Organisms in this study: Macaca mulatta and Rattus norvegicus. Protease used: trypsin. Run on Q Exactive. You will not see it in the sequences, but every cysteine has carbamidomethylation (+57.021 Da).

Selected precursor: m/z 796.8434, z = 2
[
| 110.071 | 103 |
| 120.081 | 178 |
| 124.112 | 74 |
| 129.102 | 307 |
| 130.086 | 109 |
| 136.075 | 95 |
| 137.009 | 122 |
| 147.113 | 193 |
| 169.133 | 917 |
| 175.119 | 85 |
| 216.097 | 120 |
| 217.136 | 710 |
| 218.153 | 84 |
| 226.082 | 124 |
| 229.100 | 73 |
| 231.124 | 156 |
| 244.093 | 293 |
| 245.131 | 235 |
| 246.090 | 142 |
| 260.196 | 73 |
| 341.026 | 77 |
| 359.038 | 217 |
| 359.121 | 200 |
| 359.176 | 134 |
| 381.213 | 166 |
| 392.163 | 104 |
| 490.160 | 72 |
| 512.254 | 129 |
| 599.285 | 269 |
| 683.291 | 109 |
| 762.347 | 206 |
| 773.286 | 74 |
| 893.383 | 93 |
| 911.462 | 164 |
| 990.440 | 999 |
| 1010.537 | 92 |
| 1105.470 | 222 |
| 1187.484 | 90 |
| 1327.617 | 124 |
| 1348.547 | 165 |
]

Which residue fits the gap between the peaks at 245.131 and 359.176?
The separation is 114.045, consistent with asparagine (N) at residue mass 114.043.

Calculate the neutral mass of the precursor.
Take the m/z, subtract 1.00728, multiply what remains by 2, and you get 1591.672 Da.

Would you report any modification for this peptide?
The answer is no.

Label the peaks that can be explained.
147.113 → y1
218.153 → y2
381.213 → y3
512.254 → y4
599.285 → y5
762.347 → y6
893.383 → y7
990.440 → y8
1105.470 → y9
1348.547 → y11
245.131 → b2
359.176 → b3
129.102 → y1-H2O
130.086 → y1-NH3
217.136 → a2
216.097 → int(NE-CO)
226.082 → int(NE-H2O)
229.100 → int(PM)
244.093 → int(NE)
246.090 → int(MN)
359.121 → int(NED)
392.163 → int(PMY)
490.160 → int(MNED)
136.075 → imm Y

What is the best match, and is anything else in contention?
LMNEDPMYSMYAK 0.99

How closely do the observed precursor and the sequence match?
Against the calculated m/z of 796.8433, the error is +0.1 ppm.

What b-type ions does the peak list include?
b2 and b3.